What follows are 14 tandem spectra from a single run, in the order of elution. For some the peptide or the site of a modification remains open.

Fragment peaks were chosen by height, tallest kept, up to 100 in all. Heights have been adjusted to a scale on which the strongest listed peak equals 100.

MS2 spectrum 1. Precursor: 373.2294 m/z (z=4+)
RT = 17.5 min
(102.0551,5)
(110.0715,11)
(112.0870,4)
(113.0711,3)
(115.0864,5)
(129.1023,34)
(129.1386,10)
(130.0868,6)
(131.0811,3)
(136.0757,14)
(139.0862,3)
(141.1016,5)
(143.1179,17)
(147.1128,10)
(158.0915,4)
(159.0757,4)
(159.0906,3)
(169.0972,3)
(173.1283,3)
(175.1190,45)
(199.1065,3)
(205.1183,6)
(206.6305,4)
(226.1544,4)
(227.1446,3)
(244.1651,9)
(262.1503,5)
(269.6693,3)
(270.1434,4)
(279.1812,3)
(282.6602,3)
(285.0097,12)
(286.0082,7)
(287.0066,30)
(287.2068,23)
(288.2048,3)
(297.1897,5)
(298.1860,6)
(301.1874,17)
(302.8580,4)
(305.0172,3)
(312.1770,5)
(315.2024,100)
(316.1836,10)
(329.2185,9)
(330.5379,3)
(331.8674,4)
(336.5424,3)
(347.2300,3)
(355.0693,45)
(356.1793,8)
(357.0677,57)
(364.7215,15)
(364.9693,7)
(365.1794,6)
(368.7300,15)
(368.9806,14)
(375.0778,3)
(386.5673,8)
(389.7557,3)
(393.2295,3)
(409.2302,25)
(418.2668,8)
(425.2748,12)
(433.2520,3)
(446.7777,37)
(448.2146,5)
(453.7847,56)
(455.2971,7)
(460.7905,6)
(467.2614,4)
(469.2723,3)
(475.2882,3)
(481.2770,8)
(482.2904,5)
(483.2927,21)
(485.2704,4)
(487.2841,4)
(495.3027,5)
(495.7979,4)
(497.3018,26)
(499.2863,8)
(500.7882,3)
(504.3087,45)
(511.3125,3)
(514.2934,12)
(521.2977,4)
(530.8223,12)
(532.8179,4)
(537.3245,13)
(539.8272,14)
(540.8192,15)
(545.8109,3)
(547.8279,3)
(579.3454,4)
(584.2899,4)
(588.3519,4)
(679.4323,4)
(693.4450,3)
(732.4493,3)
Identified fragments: none
Candidate: no peptide assigned

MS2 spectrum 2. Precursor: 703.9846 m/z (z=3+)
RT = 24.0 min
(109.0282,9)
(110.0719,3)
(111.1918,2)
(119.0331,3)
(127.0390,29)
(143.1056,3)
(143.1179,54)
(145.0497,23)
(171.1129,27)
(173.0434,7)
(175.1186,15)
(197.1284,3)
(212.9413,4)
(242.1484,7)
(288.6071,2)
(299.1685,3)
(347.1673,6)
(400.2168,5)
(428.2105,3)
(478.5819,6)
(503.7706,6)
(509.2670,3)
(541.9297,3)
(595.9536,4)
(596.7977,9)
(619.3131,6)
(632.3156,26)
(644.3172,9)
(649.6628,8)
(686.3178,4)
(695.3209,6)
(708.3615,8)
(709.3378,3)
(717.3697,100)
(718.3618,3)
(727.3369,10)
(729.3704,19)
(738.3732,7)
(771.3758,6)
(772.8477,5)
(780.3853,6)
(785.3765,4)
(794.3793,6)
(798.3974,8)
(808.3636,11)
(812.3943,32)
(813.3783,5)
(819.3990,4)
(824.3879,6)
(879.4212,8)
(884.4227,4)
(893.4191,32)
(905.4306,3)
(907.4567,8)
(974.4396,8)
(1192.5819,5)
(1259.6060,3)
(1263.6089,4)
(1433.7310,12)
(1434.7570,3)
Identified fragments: none
Candidate: unknown

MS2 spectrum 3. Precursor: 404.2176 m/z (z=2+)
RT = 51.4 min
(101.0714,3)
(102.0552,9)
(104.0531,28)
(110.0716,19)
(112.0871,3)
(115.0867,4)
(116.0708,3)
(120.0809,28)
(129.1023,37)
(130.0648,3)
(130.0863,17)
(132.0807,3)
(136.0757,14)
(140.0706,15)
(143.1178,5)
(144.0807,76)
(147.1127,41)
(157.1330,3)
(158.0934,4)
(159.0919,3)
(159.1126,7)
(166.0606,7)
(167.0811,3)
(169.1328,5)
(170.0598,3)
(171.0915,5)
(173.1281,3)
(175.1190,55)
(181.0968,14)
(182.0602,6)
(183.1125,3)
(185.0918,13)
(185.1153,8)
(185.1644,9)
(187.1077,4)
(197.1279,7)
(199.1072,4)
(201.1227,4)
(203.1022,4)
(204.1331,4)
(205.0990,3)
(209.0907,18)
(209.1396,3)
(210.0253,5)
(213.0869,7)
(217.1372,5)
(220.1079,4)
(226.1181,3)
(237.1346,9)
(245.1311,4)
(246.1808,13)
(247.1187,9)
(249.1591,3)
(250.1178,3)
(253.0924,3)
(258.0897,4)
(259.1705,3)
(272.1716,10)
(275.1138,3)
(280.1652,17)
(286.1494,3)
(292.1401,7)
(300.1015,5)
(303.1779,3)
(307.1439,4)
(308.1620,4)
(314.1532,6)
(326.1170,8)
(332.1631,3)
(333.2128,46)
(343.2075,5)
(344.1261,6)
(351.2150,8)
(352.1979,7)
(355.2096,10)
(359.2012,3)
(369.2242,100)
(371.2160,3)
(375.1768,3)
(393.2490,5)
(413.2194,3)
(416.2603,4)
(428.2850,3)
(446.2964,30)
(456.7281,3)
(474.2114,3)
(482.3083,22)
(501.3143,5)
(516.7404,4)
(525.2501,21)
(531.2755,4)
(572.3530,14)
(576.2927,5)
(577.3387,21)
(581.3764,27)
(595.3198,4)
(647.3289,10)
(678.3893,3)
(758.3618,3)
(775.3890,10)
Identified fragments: 147.11 y1 +K, 246.18 y2 +V, 333.21 y3 +S, 446.30 y4 +L, 577.34 y5 +M, 678.39 y6 +T, 129.10 y1-H2O, 130.09 y1-NH3, 428.29 y4-H2O, 280.17 y5-H2O++, 213.09 b2-H2O, 344.13 b3-H2O, 102.06 a1, 203.10 a2, 314.15 internal MLS-H2O, 332.16 internal MLS, 104.05 Imm-M
Candidate: ETMLSVK
How sure: 0.95
Lower-ranked matches: nothing close
Intensity explained: 28%
Taxon: Mus musculus
Order not shown by the fragments: none

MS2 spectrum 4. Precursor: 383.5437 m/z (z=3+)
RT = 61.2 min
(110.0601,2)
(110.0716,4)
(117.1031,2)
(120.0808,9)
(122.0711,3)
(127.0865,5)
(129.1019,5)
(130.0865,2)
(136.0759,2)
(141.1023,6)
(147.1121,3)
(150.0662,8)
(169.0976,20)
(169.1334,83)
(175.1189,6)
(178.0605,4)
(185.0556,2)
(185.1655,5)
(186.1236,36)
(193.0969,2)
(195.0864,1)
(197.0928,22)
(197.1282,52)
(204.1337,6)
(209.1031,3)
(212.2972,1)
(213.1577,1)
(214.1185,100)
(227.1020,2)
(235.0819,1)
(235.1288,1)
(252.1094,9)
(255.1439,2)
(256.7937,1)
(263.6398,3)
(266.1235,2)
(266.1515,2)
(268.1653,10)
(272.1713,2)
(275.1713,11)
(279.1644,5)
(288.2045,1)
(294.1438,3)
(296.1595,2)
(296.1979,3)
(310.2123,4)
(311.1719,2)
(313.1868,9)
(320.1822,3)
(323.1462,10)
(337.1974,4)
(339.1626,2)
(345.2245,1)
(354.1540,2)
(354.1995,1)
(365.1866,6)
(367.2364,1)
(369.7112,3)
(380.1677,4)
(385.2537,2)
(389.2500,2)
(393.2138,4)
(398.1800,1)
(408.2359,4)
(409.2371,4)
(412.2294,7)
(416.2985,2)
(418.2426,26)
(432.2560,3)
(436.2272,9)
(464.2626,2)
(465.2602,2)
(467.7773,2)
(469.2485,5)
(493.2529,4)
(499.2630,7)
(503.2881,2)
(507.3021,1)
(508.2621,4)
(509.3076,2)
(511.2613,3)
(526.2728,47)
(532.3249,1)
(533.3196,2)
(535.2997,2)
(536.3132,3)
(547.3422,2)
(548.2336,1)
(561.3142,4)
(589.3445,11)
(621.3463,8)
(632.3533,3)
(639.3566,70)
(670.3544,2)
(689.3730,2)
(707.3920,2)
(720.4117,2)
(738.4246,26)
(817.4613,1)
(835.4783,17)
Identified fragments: none
Candidate: none found

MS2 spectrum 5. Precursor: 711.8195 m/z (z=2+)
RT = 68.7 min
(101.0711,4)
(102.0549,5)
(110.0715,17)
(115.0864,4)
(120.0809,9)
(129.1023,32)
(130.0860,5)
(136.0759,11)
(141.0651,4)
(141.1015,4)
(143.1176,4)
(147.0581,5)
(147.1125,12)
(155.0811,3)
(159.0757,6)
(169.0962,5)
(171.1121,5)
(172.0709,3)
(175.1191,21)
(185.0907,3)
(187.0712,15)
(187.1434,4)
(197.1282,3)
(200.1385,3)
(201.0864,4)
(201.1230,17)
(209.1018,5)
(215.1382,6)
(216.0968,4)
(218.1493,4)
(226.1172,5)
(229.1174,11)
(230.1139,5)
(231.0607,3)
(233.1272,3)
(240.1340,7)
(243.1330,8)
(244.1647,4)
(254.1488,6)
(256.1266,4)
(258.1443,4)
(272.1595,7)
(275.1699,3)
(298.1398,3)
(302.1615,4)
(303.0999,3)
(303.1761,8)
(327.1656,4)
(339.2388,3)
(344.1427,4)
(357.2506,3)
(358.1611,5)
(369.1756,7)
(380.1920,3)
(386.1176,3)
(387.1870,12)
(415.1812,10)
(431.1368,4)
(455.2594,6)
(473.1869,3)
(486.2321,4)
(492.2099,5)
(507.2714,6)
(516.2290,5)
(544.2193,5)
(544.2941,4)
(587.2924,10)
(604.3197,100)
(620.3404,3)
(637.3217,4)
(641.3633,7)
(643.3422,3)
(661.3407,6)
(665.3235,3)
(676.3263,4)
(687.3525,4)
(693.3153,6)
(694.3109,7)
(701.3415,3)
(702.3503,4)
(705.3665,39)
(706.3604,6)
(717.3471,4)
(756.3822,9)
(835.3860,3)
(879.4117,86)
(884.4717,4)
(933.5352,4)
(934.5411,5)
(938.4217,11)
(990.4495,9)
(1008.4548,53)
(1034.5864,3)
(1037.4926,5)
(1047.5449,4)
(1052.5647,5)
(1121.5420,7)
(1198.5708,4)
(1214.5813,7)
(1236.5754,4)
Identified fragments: none
Candidate: unassigned

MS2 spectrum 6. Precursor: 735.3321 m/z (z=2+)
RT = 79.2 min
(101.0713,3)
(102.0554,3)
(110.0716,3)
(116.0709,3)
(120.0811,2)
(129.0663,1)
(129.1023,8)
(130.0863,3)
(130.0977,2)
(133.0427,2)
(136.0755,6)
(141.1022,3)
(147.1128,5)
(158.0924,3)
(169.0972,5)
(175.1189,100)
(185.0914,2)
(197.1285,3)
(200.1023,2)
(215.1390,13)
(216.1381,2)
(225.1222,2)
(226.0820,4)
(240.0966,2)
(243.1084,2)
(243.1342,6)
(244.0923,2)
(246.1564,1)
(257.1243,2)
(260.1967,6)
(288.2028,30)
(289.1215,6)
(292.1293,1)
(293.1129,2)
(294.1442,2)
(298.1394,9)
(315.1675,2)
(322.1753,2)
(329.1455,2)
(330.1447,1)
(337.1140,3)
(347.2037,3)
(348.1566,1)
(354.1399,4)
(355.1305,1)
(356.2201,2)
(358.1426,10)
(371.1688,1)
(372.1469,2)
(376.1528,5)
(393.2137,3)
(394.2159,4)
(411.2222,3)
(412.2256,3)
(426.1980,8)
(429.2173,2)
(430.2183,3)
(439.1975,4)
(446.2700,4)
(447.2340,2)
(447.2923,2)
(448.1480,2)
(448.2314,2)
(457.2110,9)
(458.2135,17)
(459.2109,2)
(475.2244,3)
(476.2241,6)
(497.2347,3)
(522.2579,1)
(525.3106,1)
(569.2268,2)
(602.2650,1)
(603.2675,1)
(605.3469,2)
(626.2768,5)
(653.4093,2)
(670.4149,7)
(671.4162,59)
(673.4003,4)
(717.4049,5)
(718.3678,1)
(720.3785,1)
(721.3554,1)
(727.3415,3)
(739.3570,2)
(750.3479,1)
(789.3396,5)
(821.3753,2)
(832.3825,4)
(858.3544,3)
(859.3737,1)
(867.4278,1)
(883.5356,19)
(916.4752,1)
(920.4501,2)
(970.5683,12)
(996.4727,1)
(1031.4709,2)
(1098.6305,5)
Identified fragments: none
Candidate: no peptide assigned

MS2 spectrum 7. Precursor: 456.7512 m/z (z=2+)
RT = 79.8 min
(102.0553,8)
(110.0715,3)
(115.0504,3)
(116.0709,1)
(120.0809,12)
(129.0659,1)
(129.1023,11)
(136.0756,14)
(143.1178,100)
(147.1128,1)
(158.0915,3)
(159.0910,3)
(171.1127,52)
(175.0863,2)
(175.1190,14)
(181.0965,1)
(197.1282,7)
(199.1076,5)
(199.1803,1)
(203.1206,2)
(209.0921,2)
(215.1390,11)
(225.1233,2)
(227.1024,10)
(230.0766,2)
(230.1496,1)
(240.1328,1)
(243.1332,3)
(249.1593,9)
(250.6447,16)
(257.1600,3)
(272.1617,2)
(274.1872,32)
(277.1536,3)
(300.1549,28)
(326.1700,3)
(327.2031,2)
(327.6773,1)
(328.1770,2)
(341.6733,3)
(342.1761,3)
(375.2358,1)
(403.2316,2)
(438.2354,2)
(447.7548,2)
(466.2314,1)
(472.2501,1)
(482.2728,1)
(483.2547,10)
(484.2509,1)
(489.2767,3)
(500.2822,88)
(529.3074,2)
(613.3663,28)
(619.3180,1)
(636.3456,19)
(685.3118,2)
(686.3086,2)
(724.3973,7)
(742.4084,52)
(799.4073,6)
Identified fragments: 175.12 y1 +R, 375.24 y3 +SL, 489.28 y4 +N, 636.35 y5 +F, 799.41 y6 +Y, 277.15 b2 +LY, 158.09 y1-NH3, 472.25 y4-NH3, 619.32 y5-NH3, 249.16 a2, 120.08 Imm-F, 136.08 Imm-Y
Candidate: LYFNSLR
How sure: 0.90
Lower-ranked matches: nothing close
Intensity explained: 14%
Taxon: Mus musculus
Order not shown by the fragments: S5-L6

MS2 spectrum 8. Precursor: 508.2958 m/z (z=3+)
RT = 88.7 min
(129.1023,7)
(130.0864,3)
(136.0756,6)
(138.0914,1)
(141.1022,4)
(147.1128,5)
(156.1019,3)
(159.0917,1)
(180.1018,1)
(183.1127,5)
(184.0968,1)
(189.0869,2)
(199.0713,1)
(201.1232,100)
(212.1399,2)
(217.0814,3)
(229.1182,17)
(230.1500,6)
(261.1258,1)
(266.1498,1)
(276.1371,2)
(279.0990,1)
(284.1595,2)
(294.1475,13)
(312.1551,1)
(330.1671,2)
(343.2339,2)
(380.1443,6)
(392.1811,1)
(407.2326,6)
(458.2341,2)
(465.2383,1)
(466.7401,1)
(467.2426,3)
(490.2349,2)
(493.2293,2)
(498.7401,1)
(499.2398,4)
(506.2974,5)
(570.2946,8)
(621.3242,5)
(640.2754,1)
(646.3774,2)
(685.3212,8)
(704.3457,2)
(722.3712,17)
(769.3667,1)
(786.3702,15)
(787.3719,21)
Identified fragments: none
Candidate: no reliable match

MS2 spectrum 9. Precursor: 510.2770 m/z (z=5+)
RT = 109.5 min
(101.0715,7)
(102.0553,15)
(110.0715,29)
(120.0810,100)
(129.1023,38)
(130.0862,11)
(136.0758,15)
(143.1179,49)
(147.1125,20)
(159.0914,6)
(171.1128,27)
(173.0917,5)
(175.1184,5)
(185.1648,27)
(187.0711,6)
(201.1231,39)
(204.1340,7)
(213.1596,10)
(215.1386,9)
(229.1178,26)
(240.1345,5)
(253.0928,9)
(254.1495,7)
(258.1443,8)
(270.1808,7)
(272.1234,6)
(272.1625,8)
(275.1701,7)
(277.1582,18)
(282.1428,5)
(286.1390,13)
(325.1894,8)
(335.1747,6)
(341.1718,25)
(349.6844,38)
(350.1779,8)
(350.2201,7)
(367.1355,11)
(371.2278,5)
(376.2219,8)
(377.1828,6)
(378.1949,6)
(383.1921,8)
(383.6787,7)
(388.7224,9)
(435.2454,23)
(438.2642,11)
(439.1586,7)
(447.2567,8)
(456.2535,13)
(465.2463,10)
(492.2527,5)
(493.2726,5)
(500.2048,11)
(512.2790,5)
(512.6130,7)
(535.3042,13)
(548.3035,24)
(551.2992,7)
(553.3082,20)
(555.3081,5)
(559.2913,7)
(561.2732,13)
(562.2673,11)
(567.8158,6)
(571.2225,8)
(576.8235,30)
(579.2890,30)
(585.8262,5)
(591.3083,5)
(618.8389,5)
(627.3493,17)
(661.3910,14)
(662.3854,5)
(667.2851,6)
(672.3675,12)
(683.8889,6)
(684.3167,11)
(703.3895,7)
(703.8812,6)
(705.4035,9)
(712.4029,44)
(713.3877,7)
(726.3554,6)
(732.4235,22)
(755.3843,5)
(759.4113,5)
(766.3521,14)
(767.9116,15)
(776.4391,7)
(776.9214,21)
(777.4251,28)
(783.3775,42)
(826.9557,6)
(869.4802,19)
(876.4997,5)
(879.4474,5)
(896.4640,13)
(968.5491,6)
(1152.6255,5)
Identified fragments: none
Candidate: no peptide assigned

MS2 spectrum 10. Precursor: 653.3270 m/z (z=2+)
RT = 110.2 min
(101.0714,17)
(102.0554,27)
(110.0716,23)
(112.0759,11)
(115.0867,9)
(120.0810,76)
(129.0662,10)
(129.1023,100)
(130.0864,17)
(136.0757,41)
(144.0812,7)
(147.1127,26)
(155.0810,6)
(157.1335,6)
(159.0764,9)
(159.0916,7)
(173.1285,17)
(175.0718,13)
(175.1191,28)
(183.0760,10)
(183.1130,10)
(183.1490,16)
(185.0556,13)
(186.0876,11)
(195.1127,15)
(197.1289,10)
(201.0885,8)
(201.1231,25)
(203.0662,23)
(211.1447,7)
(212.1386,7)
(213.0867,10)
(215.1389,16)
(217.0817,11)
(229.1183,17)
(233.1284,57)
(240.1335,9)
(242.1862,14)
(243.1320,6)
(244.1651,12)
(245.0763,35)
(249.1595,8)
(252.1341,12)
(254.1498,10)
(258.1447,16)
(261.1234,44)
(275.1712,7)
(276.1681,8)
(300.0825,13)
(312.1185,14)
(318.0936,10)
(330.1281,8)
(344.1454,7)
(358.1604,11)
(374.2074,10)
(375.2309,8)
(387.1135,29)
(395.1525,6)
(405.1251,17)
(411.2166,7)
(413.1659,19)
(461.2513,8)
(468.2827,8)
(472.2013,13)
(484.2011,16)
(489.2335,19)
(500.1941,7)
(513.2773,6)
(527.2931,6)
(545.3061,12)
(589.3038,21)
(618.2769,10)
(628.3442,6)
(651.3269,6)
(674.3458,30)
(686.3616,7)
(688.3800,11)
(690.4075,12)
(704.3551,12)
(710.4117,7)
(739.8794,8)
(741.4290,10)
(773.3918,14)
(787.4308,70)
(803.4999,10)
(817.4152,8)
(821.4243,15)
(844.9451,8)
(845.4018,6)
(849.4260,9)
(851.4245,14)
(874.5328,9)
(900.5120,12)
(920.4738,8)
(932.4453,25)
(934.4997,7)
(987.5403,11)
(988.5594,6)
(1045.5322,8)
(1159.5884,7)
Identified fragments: none
Candidate: unassigned

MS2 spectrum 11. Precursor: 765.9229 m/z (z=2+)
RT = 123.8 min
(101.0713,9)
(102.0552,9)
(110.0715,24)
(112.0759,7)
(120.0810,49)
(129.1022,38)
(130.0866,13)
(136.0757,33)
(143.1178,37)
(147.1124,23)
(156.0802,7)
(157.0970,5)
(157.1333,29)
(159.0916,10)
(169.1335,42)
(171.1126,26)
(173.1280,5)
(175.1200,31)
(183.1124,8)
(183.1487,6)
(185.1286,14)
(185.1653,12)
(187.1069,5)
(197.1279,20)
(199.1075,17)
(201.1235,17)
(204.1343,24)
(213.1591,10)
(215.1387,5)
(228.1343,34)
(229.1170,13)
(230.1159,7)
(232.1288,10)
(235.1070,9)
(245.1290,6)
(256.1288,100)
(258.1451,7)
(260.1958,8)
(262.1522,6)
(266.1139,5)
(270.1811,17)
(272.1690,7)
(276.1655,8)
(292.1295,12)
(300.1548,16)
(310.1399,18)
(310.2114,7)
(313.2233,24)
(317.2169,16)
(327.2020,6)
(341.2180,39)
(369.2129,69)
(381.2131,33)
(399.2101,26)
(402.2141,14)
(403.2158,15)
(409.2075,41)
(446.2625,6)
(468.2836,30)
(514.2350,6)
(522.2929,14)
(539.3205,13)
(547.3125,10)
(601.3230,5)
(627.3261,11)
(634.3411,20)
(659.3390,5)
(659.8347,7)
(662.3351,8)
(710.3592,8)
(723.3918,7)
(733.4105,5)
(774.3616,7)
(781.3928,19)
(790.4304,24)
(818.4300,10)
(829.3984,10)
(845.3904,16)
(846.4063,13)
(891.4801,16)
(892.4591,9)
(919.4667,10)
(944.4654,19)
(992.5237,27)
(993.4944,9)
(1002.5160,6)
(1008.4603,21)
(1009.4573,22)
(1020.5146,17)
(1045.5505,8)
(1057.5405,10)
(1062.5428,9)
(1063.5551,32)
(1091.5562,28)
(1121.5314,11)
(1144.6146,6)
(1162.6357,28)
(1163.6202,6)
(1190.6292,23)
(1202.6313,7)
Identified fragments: none
Candidate: no reliable match

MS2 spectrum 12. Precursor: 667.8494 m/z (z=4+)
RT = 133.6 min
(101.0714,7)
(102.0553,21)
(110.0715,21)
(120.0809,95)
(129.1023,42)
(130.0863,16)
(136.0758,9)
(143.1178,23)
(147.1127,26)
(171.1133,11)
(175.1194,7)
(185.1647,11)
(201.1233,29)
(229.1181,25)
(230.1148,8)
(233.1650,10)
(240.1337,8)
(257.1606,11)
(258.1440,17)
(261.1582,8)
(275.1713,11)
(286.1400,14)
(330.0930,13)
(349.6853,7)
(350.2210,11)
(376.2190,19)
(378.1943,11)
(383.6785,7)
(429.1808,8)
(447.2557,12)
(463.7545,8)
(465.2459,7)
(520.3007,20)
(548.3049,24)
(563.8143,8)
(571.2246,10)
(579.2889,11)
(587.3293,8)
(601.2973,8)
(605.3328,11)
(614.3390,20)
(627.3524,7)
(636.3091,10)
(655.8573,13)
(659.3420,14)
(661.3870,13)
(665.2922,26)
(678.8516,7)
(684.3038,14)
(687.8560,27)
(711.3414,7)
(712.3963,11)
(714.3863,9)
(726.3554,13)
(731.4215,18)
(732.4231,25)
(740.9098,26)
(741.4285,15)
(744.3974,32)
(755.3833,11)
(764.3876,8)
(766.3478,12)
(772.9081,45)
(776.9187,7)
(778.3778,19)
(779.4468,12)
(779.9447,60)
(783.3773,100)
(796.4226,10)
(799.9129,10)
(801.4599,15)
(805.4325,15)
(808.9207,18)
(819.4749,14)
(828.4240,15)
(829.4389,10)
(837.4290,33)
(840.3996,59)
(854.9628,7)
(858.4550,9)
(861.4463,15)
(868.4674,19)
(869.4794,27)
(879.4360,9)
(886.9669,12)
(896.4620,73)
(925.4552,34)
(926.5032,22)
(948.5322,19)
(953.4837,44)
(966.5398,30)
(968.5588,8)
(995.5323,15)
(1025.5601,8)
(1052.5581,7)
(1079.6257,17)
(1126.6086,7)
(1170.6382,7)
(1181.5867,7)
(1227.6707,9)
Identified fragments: none
Candidate: no peptide assigned

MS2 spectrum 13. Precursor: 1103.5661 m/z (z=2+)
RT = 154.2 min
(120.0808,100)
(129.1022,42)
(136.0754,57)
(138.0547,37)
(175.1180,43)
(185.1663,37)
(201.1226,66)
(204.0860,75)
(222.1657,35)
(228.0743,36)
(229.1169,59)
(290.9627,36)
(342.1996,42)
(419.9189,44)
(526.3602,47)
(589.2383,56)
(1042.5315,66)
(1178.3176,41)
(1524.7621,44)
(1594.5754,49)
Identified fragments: none
Candidate: unassigned

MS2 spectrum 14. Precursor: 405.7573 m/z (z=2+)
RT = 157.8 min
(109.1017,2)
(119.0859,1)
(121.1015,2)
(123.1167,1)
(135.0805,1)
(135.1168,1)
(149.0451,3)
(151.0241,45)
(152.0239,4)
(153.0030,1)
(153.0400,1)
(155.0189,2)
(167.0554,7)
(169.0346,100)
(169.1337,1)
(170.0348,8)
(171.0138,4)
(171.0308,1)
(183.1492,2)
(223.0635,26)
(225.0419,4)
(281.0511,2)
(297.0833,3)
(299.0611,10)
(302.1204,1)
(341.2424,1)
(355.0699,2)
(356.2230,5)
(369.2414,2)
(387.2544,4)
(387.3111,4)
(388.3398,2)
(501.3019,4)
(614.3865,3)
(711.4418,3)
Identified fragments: 501.30 y5, 614.39 y6 +L, 711.44 y7 +P, 356.22 y7++, 169.13 a2
Candidate: VPLTGPVK
How sure: 0.60
Lower-ranked matches: nothing close

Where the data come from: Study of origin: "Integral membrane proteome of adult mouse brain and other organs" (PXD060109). Species: Mus musculus. Sample details: genotype: wild type; material: skeletal muscle; extract: integral membrane fraction (carbonate-extracted); time: adult. Digestion: trypsin.